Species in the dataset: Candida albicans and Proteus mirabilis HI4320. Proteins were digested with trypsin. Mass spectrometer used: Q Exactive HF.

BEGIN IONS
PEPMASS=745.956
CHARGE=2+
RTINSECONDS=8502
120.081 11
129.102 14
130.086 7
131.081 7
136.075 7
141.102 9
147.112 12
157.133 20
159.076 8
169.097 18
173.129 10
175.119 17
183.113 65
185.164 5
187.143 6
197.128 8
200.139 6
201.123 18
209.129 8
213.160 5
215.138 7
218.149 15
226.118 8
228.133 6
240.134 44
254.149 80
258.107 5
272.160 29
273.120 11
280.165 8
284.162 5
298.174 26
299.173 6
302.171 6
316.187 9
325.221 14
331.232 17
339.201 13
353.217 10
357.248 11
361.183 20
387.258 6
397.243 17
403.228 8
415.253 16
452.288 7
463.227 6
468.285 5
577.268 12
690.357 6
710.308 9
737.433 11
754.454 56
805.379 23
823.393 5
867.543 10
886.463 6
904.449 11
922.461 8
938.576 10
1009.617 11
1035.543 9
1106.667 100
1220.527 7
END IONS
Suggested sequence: LSAIPAAIPQIIQR [0.99]
Modifications: none
Formula: C68H119N19O18
Calculated monoisotopic mass: 1489.8980 Da
Explained intensity: 54%
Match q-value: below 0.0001
Source protein: Adenylate cyclase-like protein (PMI2360, B4EW48)
Location: 10-23
Protein's organism: Proteus mirabilis
Fragment matches:
131.081 int. SA-CO
141.102 int. PA-CO
159.076 int. SA
169.097 int. PA
173.129 a2+
175.119 y1+
183.113 b2-H2O+
201.123 b2+
226.118 int. PQ
240.134 int. PAA
254.149 b3-H2O+
272.160 b3+
339.201 int. IPQ
353.217 int. AIPA
452.288 int. IPQI
754.454 y6+
867.543 y7+
938.576 y8+
1009.617 y9+
1106.667 y10+